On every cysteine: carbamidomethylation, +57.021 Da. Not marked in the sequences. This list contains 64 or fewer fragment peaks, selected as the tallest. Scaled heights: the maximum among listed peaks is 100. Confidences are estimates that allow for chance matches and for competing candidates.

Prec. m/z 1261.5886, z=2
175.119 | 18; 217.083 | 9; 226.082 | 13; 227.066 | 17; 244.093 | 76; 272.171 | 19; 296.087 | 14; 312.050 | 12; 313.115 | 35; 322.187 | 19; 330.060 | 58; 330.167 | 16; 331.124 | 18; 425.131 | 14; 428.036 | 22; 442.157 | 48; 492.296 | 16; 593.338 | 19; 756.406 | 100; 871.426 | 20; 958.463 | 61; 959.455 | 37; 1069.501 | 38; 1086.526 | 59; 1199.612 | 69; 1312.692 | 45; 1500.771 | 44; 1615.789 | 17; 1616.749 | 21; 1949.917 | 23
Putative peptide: DQSEIGNYDSTLLQSDYTGLFR [almost certain]
Mods: none
Elemental formula: C109H164N28O41
Mass error: +0.7 ppm
Intensity explained: 80%
Bonds covered: 15 of 21
Measured neutral mass: 2521.163 Da
Identified fragments: y1 175.119, int. SE 217.083, b2-H2O 226.082, b2-NH3 227.066, b2 244.093, b3-H2O 313.115, y2 322.187, int. SEI 330.167, b3 331.124, b4-H2O 442.157, y4 492.296, y5 593.338, y6 756.406, y7 871.426, y8 958.463, y9-NH3 1069.501, y9 1086.526, y10 1199.612, y11 1312.692, y13 1500.771, y14 1615.789, y17 1949.917

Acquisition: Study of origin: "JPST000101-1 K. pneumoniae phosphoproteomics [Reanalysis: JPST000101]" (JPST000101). organism=Klebsiella pneumoniae. Digestion enzyme: trypsin. Spectra were acquired on TripleTOF 5600.